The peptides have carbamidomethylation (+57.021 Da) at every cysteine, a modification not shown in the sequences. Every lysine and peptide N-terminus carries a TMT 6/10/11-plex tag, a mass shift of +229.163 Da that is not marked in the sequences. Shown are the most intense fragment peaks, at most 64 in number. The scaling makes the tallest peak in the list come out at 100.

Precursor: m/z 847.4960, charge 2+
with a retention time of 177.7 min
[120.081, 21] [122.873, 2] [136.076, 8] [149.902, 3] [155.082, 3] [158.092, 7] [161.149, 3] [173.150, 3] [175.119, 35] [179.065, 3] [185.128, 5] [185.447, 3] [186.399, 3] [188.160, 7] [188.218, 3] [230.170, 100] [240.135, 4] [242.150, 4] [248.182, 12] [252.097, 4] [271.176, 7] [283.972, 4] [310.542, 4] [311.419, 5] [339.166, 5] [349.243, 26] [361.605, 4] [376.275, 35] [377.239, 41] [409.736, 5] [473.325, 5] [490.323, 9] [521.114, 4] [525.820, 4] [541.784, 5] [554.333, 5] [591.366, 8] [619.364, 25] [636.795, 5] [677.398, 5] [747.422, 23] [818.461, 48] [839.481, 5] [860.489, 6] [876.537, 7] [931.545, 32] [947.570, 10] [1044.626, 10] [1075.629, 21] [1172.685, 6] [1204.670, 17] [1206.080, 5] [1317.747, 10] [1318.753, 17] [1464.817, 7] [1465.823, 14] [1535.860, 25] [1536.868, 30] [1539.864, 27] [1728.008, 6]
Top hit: FLEQALIQYALR (confidence 99%)
Calculated mass: 1692.9766 Da | Precursor error: +0.5 ppm | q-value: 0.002 | Source protein: Serine--tRNA ligase, cytoplasmic (SARS1, P49591) | Position in protein: 202-213 | Measured neutral mass: 1692.977 Da | Residues whose order the peaks leave open: Y9-L11
Fragment assignments: 120.08: immonium F, 136.08: immonium Y, 158.09: y1-17, 175.12: y1, 185.13: int(AL), 230.17: cleaved tag, 242.15: int(IQ), 271.18: y2-17, 349.24: a1, 377.24: b1, 490.32: b2, 591.37: a3, 619.36: b3, 747.42: b4, 818.46: b5, 876.54: y7, 931.55: b6, 947.57: y8, 1044.63: b7, 1075.63: y9, 1172.69: b8, 1204.67: y10, 1317.75: y11

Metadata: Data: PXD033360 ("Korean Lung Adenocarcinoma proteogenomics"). Species of origin: Homo sapiens. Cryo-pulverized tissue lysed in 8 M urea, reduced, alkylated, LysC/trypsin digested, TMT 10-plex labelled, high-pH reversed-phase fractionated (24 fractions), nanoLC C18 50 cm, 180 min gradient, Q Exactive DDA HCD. Sample details: material: lung tissue; clinical group: never-smoker lung adenocarcinoma without EGFR or ALK alteration; extract: tryptic peptides, high-pH reversed-phase fraction, global proteome; fraction: 23. The proteins had been digested by trypsin. Setup: Q Exactive, HCD.